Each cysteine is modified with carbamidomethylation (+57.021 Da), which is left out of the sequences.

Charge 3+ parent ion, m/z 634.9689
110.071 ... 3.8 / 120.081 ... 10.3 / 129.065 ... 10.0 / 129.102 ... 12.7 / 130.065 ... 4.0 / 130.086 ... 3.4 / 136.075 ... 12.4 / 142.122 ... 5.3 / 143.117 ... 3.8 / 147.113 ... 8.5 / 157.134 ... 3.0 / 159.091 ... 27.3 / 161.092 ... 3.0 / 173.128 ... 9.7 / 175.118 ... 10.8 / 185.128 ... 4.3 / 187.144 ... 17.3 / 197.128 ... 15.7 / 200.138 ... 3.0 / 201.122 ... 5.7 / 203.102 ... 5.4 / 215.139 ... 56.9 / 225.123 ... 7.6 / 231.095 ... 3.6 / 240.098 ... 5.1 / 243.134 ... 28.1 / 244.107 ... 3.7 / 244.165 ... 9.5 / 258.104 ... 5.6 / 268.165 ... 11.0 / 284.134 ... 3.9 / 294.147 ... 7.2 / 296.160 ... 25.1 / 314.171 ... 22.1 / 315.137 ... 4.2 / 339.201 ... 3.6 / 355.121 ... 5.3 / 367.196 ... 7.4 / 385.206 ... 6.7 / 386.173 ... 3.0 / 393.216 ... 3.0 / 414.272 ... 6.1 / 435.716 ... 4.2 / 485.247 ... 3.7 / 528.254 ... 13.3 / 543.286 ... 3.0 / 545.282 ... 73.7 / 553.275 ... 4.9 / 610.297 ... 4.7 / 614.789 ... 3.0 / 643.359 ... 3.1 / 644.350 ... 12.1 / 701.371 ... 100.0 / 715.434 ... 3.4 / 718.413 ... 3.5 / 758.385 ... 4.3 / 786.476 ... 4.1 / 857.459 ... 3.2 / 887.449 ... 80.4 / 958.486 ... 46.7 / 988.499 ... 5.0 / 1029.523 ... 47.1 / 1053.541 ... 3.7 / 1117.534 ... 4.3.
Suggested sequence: ITEQDAQEMVDHLVM(+15.99)K 99%
Formula: C79H131N21O29S2; Mass error: -0.8 ppm; Residues whose order the peaks leave open: I1-T2, E3-Q7, H12-L13
Peak assignments: b2 (215.14), a2 (187.14), b2-H2O (197.13), y1-H2O (129.10), y1 (147.11), y2 (294.15), y8 (988.50), y9 (1117.53), y6 (758.39), H immonium (110.07), y9-CH4SO (1053.54), y1-NH3 (130.09), y7 (857.46), y5 (643.36), y3 (393.22), y10-NH3(2+) (614.79)

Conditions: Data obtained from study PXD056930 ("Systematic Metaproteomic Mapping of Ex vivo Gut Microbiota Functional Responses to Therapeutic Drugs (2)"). Experimental condition: organism: human gut metagenome; material: feces (ex vivo cultured gut microbiota). For digestion, trypsin was used. Instrument: Orbitrap Exploris 480; fragmentation: HCD.